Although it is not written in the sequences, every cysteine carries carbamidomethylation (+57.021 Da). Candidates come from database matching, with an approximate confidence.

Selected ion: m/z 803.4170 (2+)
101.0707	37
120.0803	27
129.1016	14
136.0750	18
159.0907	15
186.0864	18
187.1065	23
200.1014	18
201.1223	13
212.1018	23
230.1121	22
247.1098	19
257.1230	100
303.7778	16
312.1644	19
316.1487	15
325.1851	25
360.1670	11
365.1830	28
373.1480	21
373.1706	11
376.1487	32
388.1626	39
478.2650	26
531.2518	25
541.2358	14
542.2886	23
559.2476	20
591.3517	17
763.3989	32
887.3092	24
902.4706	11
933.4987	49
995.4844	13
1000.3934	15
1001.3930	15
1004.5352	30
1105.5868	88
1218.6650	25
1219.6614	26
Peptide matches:
1. AGQMITAGIGDILSMK (99%)
Modifications: none | Elemental formula: C68H120N18O22S2 | Precursor mass error: -4.5 ppm | Intensity explained: 59% | Cleavages seen: 9 of 15 | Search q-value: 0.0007 | Source protein: Oxaloacetate tautomerase FAHD1, mitochondrial (LOC116303444, A0A6P8IP75) | Position in protein: 196-211 | Precursor neutral mass: 1604.819 Da
Fragment assignments: a2 (101.0707) | y1-H2O (129.1016) | int. GQ (186.0864) | int. LS (201.1223) | int. TAG-H2O (212.1018) | int. TAG (230.1121) | b3 (257.1230) | a4 (360.1670) | y3 (365.1830) | b4 (388.1626) | y4 (478.2650) | y5 (591.3517) | y7 (763.3989) | y9 (933.4987) | y10 (1004.5352) | y11 (1105.5868) | y12 (1218.6650) | y12 13C (1219.6614)

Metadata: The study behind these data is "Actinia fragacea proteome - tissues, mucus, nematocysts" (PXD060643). Taxon: Actinia fragacea. Recorded for this sample: extract: SDT buffer protein extract, trypsin digest. Protease: trypsin. Acquired on Q Exactive HF with HCD.